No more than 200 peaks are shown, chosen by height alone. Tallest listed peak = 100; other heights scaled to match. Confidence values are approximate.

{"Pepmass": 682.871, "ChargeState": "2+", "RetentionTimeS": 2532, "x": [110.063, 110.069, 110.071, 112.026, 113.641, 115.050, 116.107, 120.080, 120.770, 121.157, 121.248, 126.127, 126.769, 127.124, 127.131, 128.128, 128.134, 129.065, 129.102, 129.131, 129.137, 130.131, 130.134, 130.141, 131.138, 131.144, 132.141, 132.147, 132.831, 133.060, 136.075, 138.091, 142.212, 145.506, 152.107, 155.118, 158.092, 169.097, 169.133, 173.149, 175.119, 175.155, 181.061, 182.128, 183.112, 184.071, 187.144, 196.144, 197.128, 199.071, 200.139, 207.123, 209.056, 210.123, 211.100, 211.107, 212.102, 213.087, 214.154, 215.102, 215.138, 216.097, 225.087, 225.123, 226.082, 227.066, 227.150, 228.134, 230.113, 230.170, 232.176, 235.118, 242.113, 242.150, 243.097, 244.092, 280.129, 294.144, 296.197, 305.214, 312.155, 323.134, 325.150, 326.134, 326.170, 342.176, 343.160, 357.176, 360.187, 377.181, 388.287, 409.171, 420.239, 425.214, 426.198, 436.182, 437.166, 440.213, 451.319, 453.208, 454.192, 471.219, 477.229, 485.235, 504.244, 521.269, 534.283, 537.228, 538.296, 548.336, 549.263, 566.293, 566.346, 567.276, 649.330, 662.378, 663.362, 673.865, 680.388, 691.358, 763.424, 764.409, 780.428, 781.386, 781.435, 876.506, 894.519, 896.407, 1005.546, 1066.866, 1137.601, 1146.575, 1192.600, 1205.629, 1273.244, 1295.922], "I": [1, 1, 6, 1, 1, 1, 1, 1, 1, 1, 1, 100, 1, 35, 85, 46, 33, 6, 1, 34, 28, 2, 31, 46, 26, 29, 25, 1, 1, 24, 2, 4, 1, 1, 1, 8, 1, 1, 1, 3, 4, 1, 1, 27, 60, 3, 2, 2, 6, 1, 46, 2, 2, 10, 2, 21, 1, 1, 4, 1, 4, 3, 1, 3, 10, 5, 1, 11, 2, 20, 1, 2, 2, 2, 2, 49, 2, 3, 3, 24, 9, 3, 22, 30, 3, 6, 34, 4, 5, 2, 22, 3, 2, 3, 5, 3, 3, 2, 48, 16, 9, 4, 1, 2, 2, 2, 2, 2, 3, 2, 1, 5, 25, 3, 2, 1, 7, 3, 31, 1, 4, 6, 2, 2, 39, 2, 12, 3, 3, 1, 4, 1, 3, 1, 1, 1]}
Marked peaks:
m/z 126.127: reporter
m/z 127.124: reporter
m/z 127.131: reporter
m/z 128.128: reporter
m/z 128.134: reporter
m/z 129.131: reporter
m/z 129.137: reporter
m/z 130.131: reporter
m/z 130.134: reporter
m/z 130.141: reporter
m/z 131.138: reporter
m/z 131.144: reporter
m/z 132.141: reporter
m/z 132.147: reporter
m/z 187.144: internal LT-CO
m/z 197.128: internal LT-H2O
m/z 200.139: a2
m/z 210.123: b2-H2O
m/z 211.107: b2-NH3
m/z 214.154: internal QL-CO
m/z 215.102: internal VD
m/z 215.138: internal LT
m/z 216.097: internal TN
m/z 228.134: b2
m/z 242.150: internal QL
m/z 244.092: internal DQ
m/z 305.214: tag ion
m/z 325.150: b3-H2O
m/z 326.134: b3-NH3
m/z 343.160: b3
m/z 357.176: internal DQL
m/z 451.319: y1
m/z 453.208: b4-H2O
m/z 454.192: b4-NH3
m/z 471.219: b4
m/z 548.336: y2-H2O
m/z 566.293: b5-H2O
m/z 566.346: y2
m/z 567.276: b5-NH3
m/z 662.378: y3-H2O
m/z 663.362: y3-NH3
m/z 673.865: p-H2O(2+)
m/z 680.388: y3
m/z 763.424: y4-H2O
m/z 764.409: y4-NH3
m/z 781.386: b7-H2O
m/z 781.435: y4
m/z 876.506: y5-H2O
m/z 894.519: y5
m/z 896.407: b8-H2O
m/z 1005.546: y6-NH3
m/z 1137.601: y7
Possible peptides:
#1 QVDQLTNDK(tmtpro) | high
Chemical formula: C51[13C]7H98N14[15N]2O21
Monoisotopic mass: 1363.7268 Da
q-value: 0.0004
Source protein: Vimentin (Vim, P20152)
Taxon: Mus musculus
Residues whose order the peaks leave open: Q1-V2

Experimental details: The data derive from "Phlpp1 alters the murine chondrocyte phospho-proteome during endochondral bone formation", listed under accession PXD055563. The biological material was derived from Mus musculus. Conditions of this sample: material: chondrocytes; extract: total protein (unenriched); fraction: 10. The sample was digested using trypsin. Which instrument? Orbitrap Fusion Lumos.